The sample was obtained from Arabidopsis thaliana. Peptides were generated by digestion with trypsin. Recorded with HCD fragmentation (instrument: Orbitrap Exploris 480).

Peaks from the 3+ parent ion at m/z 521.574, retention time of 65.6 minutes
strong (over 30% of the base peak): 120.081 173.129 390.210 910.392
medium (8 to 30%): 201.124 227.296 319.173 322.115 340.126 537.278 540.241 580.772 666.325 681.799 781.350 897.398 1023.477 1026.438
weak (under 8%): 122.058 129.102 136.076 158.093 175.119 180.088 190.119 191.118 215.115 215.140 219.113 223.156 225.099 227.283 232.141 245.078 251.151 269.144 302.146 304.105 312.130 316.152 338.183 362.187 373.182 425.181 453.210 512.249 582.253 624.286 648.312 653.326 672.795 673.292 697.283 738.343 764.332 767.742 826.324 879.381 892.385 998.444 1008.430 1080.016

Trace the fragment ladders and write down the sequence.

Taking the precursor at m/z 521.574 with its charge of 3+, we get a neutral mass of 1561.700 Da.

y ions in order from the C-terminus, measured from water plus a proton (19.018):
y1 175.119: +156.101 = R
y2 232.141: +57.022 = G
y3 319.173: +87.032 = S
y4 390.210: +71.037 = A
y5 537.278: +147.068 = F
y6 666.325: +129.047 = perhaps E
y7 781.350: +115.025 = D
y8 910.392: +129.042 = E
y9 1023.477: +113.085 = L/I
Difference between MH+ and the last y ion: 539.23 = a gap of unknown composition

Start at 1.007 (a proton) and follow the b series from the N-terminus:
b2 201.124: +200.117 = a gap (could be L/I + S, or T + V, in either order)
b3 316.152: +115.028 = D
b5 540.241: +224.089 = a gap (could be H + S, in either order)
b6 653.326: +113.085 = L/I
b8 897.398: +244.072 = a gap (could be D + E, or M(+15.99) + P, in either order)
b9 1026.438: +129.040 = perhaps E

Together the steps give <200.117>D<224.089>LED<129.040>FASGR, with each open stretch written as its mass. Mass does not tell L from I, so L stands for either.

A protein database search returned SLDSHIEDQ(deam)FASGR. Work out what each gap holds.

200.117 Da is SL, whose residues add up to 200.116.
224.089 Da is SH, whose residues add up to 224.091.
129.040 Da is Q(deam), whose residues add up to 129.043.
Total: 1561.701 Da calculated, 1561.700 Da from the precursor.

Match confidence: 99%
Fragment ions:
173.129,a2
120.081,immonium F
390.210,y4
910.392,y8
1023.477,y9
319.173,y3
537.278,y5
340.126,int(DSH)
1026.438,b9
781.350,y7
201.124,b2
322.115,int(DSH-H2O)
681.799,y12²⁺
897.398,b8
580.772,y10²⁺
540.241,b5
666.325,y6
453.210,int(LDSH)
225.099,int(SH)
175.119,y1
624.286,y11²⁺
232.141,y2
653.326,b6
648.312,y6-H2O
223.156,int(HI-CO)
673.292,y12-NH3²⁺
251.151,int(HI)
892.385,y8-H2O
338.183,int(SHI)
672.795,y12-H2O²⁺
738.343,y13²⁺
512.249,a5
158.093,y1-NH3
215.115,y2-NH3
302.146,y3-NH3
245.078,int(ED)
191.118,int(FA-CO)
316.152,b3
879.381,b8-H2O
998.444,a9
269.144,y5²⁺
373.182,y4-NH3
1008.430,b9-H2O
219.113,int(FA)